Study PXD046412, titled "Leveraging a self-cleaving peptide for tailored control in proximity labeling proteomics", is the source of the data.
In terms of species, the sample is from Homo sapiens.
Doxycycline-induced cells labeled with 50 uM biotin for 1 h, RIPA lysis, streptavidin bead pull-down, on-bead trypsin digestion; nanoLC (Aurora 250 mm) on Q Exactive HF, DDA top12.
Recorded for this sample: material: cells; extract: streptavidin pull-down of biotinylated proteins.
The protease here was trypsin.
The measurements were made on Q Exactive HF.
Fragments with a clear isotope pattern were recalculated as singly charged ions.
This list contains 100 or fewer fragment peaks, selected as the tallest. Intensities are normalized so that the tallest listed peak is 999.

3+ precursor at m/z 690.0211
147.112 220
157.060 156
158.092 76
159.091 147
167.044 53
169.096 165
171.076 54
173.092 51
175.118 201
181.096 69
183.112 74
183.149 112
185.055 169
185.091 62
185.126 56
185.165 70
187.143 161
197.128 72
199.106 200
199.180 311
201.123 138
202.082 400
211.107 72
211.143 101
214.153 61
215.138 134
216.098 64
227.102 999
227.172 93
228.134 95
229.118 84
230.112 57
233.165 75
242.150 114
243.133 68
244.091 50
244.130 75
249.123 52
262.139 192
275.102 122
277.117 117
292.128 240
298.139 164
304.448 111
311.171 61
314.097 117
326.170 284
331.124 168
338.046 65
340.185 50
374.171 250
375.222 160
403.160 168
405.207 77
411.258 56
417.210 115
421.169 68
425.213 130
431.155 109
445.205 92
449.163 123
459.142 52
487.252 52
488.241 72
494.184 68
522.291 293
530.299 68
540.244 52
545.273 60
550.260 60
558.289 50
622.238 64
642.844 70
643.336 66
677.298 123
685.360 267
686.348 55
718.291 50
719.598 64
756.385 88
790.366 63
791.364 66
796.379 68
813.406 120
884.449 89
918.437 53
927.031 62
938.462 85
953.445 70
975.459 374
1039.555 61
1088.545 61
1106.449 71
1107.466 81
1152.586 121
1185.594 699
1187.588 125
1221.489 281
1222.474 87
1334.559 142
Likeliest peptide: APEFLPEVPLGQLHDSYR 99%
Mods: none | Formula: C95H142N24O28 | Calculated monoisotopic mass: 2067.0425 Da | Mass error: -0.5 ppm | Bond coverage: 13 of 17 | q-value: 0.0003 | Stretches of unproven order: A1-P2, P6-E7, Q12-L13, S16-Y17
Peak annotations: 175.118 is y1 | 425.213 is y3 | 540.244 is y4 | 677.298 is y5 | 918.437 is y7 | 975.459 is y8 | 488.241 is y8²⁺ | 1088.545 is y9 | 1185.594 is y10 | 642.844 is y11²⁺ | 169.096 is b2 | 298.139 is b3 | 445.205 is b4 | 558.289 is b5 | 158.092 is y1-NH3 | 756.385 is b14-NH3²⁺ | 813.406 is b15-H2O²⁺ | 938.462 is b17-H2O²⁺ | 417.210 is a4 | 530.299 is a5 | 326.170 is int. PEV | 340.185 is int. LPE | 374.171 is int. PEF | 487.252 is int. PEFL